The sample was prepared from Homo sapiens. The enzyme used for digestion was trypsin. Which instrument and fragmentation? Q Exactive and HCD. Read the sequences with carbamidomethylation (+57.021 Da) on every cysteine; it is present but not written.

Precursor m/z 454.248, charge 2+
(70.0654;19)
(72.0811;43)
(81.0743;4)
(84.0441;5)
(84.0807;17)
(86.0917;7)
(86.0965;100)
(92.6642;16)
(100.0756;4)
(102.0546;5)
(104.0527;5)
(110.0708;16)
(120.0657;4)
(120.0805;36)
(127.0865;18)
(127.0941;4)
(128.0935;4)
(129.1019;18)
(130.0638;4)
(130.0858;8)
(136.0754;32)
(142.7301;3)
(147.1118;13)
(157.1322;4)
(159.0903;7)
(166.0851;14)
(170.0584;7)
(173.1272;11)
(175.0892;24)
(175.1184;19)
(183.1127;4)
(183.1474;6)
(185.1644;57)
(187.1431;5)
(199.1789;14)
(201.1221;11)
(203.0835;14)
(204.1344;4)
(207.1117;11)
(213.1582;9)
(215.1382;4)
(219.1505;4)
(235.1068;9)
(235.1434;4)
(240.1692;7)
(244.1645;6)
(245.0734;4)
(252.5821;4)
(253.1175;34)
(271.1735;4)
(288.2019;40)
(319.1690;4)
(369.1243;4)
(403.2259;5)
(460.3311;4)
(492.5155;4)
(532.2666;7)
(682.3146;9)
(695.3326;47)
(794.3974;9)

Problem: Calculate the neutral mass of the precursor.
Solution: 906.481 Da [(m/z − 1.00728) × 2].

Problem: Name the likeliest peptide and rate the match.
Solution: LVYEDLR
Probability: 99%

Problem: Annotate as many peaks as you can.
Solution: {"V immonium": 72.0811, "E-H2O immonium": 84.0441, "L/I immonium": 86.0965, "E immonium": 102.0546, "Y immonium": 136.0754, "y1": 175.1184, "a2": 185.1644, "b2": 213.1582, "int. ED": 245.0734, "y2-NH3": 271.1735, "y2": 288.2019, "y3": 403.2259, "y4": 532.2666, "y5": 695.3326, "y6": 794.3974}

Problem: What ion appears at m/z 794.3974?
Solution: You are looking at y6 at m/z 794.3974, which corresponds to the last 6 residues (VYEDLR), charge 1+.

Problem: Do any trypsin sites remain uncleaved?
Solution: No, none.

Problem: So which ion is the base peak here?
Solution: The peak at m/z 86.0965 is the ion L/I immonium, which here means the immonium ion of leucine or isoleucine.